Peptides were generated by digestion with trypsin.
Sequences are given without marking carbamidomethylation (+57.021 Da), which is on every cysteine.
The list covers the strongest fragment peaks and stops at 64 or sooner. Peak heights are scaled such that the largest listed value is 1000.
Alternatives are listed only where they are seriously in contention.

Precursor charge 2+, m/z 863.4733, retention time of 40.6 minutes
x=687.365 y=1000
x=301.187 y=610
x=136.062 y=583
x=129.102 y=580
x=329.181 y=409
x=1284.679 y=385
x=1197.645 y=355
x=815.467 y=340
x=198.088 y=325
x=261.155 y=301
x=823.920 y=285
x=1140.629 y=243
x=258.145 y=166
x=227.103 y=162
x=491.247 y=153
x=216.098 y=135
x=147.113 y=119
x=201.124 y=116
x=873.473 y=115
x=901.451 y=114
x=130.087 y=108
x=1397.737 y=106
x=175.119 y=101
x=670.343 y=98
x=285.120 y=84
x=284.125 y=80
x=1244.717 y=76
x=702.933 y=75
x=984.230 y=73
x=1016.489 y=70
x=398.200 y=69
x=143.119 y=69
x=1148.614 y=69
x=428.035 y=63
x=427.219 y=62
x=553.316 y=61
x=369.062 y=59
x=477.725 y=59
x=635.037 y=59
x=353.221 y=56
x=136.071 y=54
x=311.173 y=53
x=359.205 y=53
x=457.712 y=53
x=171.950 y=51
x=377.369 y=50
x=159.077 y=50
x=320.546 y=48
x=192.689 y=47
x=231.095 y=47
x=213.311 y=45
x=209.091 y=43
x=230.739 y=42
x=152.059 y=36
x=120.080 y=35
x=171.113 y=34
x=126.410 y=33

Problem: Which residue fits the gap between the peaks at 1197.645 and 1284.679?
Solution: Difference 87.034, in line with serine (S) (residue mass 87.032).

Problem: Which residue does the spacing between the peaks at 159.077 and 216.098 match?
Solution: The separation is 57.021, consistent with glycine (G) at residue mass 57.021.

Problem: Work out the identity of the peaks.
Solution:
  687.365 y6
  301.187 a4
  129.102 y1-H2O
  329.181 b4
  1284.679 y12
  1197.645 y11
  815.467 y7
  198.088 b3-H2O
  261.155 y2
  1140.629 y10
  258.145 internal SGL
  227.103 internal PE
  491.247 y4
  216.098 b3
  147.113 y1
  201.124 internal LS
  130.087 y1-NH3
  670.343 y6-NH3
  284.125 internal GPE
  143.119 internal GL-CO
  427.219 internal PVTE
  311.173 b4-H2O
  159.077 b2
  231.095 internal TE
  209.091 internal PE-H2O
  171.113 internal GL

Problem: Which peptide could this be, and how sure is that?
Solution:
#1 ASGLLSGPEVKPVTENK	firm